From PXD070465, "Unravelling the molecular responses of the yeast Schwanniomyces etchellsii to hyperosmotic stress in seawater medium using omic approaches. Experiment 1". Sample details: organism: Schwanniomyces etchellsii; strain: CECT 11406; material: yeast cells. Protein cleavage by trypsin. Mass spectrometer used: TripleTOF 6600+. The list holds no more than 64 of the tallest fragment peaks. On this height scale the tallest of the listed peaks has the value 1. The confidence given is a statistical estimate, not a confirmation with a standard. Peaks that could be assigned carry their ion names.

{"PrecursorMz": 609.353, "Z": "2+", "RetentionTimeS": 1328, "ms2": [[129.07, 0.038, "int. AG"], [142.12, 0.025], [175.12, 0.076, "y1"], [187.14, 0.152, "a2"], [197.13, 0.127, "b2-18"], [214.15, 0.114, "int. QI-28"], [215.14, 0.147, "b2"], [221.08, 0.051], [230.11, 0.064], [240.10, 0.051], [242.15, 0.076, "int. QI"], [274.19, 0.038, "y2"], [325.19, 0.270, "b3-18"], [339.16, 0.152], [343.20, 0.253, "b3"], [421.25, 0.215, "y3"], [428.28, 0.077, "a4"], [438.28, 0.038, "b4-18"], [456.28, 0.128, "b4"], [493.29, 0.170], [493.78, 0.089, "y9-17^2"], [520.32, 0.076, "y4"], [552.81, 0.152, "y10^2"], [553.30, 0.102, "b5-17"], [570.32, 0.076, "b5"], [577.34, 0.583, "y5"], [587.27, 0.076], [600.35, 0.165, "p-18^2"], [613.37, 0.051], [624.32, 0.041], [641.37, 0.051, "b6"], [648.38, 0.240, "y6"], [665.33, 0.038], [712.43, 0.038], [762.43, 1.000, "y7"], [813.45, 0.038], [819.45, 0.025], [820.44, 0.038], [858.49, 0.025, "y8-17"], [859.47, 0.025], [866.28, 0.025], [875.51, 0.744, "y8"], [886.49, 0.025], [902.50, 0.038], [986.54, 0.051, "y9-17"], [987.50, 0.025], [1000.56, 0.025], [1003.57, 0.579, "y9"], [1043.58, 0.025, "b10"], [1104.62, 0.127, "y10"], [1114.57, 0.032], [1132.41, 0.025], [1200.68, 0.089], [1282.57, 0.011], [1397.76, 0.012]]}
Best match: LTQINAGVFVR
Certainty: 99%
Chemical formula: C55H92N16O15
Theoretical neutral mass: 1216.6928 Da
Share of listed intensity explained: 83%
Bonds covered: 10 of 10
Measured neutral mass: 1216.691 Da
Order not fixed by the main ion series: none